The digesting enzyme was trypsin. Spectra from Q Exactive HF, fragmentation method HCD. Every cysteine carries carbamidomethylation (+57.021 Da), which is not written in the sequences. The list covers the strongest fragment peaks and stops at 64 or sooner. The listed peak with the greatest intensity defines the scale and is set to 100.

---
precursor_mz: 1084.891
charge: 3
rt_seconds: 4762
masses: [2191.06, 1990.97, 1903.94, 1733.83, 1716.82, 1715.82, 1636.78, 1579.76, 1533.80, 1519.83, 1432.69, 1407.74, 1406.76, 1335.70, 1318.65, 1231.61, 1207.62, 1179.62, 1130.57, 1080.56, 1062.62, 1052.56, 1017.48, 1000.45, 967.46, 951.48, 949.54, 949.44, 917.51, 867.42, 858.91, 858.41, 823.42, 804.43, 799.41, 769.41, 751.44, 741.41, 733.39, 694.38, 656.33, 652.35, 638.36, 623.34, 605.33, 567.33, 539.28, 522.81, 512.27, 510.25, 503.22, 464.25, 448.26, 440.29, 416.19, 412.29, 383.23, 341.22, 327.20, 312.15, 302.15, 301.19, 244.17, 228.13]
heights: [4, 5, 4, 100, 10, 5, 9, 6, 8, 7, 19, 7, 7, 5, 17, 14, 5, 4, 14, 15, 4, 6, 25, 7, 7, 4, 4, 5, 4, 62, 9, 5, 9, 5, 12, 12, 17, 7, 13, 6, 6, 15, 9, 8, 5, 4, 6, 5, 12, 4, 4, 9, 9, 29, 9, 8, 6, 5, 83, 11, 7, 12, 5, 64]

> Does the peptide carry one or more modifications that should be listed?
Yes. To be listed: dioxidation on W23.

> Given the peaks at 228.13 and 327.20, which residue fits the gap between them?
Gap 99.07: valine (V), residue mass 99.07.

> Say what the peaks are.
244.17 y2+, 301.19 y3+, 448.26 y4+, 652.35 y6+, 799.41 y7+, 1017.48 y8+, 1130.57 y9+, 1231.61 y10+, 1318.65 y11+, 1432.69 y12+, 1579.76 y13+, 1636.78 y14+, 1733.83 y15+, 867.42 y15++, 1903.94 y17+, 1990.97 y18+, 2191.06 y20+, 228.13 b2+, 327.20 b3+, 440.29 b4+, 751.44 b7+, 949.54 b9+, 1062.62 b10+, 1406.76 b14+, 1519.83 b15+, 1000.45 y8-NH3+, 1715.82 y15-H2O+, 1716.82 y15-NH3+, 858.41 y15-H2O++, 858.91 y15-NH3++, 412.29 a4+, 302.15 int PGF, 312.15 int PDV, 341.22 int QVI, 383.23 int PTIA, 416.19 int PGFN, 503.22 int PGFNS, 510.25 int PDVPT, 512.27 int PTIAE, 623.34 int PDVPTI

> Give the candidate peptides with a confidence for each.
1) VQVIPDVPTIAESGLPGFNSTIW(+31.99)FGFFGPK (90%)

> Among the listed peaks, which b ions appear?
b2, b3, b4, b7, b9, b10, b14 and b15.

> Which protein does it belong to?
Probable extra-cytoplasmic solute receptor (H16_A0563, Q0KE59), residues 245 to 274.

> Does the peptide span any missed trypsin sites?
Zero missed sites.